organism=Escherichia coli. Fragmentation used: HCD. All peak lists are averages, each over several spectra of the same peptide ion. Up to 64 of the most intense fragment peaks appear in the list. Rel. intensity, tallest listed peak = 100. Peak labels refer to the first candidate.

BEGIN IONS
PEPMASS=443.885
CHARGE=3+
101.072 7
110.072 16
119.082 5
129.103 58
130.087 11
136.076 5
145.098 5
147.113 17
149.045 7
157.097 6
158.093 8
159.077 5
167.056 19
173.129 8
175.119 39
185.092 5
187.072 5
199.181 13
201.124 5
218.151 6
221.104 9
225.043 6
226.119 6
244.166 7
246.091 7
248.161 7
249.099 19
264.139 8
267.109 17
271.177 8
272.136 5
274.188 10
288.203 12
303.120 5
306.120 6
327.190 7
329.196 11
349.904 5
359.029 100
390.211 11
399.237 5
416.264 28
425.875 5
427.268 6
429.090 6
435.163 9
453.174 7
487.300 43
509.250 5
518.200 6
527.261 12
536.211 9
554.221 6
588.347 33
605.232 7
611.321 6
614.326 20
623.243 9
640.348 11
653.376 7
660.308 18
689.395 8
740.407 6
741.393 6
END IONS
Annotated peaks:
mz,ion
101.072,imm Q
110.072,imm H
158.093,y1-NH3
175.119,y1
249.099,b2-H2O
267.109,b2
271.177,y2-NH3
288.203,y2
306.120,b3-H2O
399.237,y3-NH3
416.264,y3
435.163,b4-H2O
453.174,b4
487.300,y4
536.211,b5-H2O
554.221,b5
588.347,y5
623.243,b6-H2O
689.395,y6
Assignment: EHGETSTTAQIR 0.99
Modified residues: none
Molecular formula: C53H88N18O22
Calculated mass: 1328.6321 Da
Explained intensity: 36%
Bond coverage: 9 of 11
Order not shown by the fragments: E1-H2, G3-E4